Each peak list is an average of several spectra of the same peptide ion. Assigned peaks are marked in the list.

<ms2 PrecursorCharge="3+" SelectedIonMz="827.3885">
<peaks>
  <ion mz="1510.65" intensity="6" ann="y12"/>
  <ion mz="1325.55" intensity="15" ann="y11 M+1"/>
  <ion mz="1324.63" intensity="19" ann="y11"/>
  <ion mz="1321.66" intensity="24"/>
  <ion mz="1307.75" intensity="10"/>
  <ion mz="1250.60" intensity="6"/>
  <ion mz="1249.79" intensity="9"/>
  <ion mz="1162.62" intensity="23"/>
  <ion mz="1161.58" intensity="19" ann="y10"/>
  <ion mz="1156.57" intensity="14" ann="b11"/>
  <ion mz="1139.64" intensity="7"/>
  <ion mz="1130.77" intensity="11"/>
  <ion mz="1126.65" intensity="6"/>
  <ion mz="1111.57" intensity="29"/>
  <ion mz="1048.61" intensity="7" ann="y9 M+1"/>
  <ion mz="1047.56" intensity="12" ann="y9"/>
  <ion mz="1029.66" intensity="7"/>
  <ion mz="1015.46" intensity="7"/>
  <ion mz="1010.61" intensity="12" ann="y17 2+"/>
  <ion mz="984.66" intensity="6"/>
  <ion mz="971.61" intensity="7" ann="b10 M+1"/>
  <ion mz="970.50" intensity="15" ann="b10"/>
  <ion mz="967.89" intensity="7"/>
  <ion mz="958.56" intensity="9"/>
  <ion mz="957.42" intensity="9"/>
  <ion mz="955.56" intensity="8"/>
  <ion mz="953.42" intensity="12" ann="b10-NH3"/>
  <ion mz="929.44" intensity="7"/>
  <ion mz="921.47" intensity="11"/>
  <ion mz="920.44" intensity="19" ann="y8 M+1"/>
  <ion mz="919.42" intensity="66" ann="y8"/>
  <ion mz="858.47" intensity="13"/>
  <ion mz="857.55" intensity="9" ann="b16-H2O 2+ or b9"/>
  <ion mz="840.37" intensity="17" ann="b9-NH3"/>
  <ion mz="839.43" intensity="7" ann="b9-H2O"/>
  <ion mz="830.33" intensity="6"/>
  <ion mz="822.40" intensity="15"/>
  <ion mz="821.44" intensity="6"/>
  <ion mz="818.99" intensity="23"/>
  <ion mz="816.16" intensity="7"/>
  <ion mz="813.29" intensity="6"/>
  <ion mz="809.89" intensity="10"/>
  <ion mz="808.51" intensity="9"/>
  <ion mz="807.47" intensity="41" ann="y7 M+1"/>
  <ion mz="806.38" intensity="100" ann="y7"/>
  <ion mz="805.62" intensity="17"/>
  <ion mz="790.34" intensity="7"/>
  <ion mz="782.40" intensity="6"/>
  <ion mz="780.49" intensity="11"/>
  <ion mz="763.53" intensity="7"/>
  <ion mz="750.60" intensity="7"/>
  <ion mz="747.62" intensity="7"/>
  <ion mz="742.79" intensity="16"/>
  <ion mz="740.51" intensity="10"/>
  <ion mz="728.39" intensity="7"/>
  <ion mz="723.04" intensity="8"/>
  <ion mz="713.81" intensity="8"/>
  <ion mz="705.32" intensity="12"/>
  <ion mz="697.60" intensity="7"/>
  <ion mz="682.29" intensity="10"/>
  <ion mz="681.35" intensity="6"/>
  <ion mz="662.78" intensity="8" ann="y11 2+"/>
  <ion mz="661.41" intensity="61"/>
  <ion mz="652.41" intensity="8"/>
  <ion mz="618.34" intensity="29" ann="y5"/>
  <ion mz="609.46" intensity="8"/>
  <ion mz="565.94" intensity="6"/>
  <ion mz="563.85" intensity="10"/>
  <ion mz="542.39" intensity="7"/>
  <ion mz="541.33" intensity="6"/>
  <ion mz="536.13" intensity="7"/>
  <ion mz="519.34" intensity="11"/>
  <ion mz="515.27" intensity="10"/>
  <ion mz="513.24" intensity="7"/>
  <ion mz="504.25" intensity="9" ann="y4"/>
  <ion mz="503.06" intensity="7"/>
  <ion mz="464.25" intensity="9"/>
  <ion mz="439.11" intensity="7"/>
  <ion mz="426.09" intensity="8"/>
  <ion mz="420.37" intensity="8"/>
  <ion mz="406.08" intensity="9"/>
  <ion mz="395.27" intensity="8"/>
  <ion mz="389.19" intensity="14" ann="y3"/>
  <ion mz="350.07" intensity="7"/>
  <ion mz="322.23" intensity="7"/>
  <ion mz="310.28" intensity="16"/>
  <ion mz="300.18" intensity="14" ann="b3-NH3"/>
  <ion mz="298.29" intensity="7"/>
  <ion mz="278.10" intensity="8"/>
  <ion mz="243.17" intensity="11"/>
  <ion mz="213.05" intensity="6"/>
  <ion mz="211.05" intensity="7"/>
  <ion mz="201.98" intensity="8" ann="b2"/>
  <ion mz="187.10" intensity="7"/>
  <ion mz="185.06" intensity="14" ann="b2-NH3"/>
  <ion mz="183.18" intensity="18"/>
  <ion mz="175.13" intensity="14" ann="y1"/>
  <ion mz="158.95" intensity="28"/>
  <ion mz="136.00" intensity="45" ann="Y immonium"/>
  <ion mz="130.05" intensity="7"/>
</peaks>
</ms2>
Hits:
#1 SNN(deam)GSSPLVLWYNQLGMNDVDR, probable
Modifications: deamidation on N3 | Chemical formula: C106H162N30O37S | Calculated monoisotopic mass: 2479.1438 Da | Backbone bonds with an ion: 12 of 21 | Source protein: Phosphoenolpyruvate synthase (ppsA, P23538) | Residues: 2-23 | Organism: Escherichia coli | Stretches of unproven order: S1-N2, N3-S5, S6-L10, G16-M17, V20-D21

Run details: Sample source (organism): Escherichia coli. Fragmentation used: HCD. Expect fragment mass errors of up to 0.5 m/z.